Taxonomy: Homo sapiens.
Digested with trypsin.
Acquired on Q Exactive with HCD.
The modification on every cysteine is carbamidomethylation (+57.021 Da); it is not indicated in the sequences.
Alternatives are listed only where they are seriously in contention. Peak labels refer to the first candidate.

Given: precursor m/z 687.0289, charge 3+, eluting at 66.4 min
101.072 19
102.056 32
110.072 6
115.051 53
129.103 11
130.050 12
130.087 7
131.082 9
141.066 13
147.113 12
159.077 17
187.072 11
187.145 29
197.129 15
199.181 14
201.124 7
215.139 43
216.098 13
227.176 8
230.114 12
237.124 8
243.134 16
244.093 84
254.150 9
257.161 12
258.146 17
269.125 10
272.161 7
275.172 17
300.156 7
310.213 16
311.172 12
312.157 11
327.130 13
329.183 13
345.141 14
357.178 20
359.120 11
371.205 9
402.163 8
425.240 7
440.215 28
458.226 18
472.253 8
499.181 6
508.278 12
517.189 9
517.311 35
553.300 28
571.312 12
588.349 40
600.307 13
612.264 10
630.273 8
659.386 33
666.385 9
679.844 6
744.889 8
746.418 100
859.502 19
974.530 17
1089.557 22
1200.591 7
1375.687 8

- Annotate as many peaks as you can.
  y1 +K (147.11); y2 +Q (275.17); y3 +K(+114.04) (517.31); y4 +A (588.35); y5 +A (659.39); y6 +S (746.42); y7 +I (859.50); y8 +D (974.53); y9 +D (1089.56); y12 +GTQ (1375.69); y13^2 +L (744.89); b2 +GG (115.05); b3 +E (244.09); b4 +L (357.18); b5 +T (458.23); b6 +L (571.31); y1-H2O (129.10); y1-NH3 (130.09); y2-H2O (257.16); y2-NH3 (258.15); y10-H2O^2 (600.31); b5-H2O (440.22); b6-H2O (553.30); b7-H2O (666.39); a3 (216.10); a4 (329.18); int(GT-CO) (131.08); int(GT-H2O) (141.07); int(GT) (159.08); int(GE) (187.07); int(LT-CO) (187.15); int(LT-H2O) (197.13); int(LL-CO) (199.18); int(IS) (201.12); int(LT) (215.14); int(LL) (227.18); int(TQ) (230.11); int(EL) (243.13); int(LGT-H2O) (254.15); int(LGT) (272.16); int(GEL) (300.16); int(TQD-H2O) (327.13); int(TQD) (345.14); int(QDD) (359.12); int(K(+114.04)Q) (371.21); int(GTQD) (402.16); int(SAAK(+114.04)) (472.25); Imm-Q (101.07); Imm-E (102.06)

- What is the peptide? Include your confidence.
  GGELTLLGTQDDISAAK(+114.04)QK, probability 99%